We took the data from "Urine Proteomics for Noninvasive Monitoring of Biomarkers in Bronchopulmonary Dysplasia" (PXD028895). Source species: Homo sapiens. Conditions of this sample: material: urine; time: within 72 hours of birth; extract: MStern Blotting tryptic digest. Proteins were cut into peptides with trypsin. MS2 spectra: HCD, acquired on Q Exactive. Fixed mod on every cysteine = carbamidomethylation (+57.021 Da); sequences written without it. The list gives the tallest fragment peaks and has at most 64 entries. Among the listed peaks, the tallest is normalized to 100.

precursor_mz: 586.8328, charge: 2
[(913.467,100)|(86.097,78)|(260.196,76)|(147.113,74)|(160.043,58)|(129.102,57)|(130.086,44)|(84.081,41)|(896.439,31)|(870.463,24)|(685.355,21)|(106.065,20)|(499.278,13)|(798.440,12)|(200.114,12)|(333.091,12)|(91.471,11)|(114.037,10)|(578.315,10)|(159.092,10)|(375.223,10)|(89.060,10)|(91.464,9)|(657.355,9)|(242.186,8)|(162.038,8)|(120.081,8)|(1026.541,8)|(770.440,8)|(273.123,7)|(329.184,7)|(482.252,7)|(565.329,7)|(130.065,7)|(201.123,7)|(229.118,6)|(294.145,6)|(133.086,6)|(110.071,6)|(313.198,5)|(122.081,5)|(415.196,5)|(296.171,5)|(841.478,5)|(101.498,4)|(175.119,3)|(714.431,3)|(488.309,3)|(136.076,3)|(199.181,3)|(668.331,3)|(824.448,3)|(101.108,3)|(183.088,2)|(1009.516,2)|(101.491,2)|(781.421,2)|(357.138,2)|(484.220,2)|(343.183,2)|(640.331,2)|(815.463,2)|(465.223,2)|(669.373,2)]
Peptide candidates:
  [Carbamyl]-RLWWLDLK | probable
Formula: C57H85N15O12; Mass error: +0.7 ppm; Intensity explained: 73%; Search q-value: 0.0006; Source protein: Hemopexin (HPX, P02790); Species: Homo sapiens; Neutral mass: 1171.651 Da
Marked peaks: Imm-K-NH3 at 84.081; Imm-L/I at 86.097; Imm-K at 101.108; y1-H2O at 129.102; y1-NH3 at 130.086; y1 at 147.113; Imm-W at 159.092; b1 at 200.114; internal-LD-CO at 201.123; internal-LD at 229.118; y2-H2O at 242.186; y2 at 260.196; b2-NH3 at 296.171; b2 at 313.198; y5-NH3^2+ at 329.184; b4^2+ at 343.183; y3 at 375.223; internal-WLD at 415.196; b3-NH3 at 482.252; y4 at 488.309; b3 at 499.278; precursor-NH3^2+ at 578.315; y5-NH3 at 657.355; b4-NH3 at 668.331; b4 at 685.355; a5 at 770.440; b5-NH3 at 781.421; b5 at 798.440; b6-NH3 at 896.439; b6 at 913.467; b7-NH3 at 1009.516; b7 at 1026.541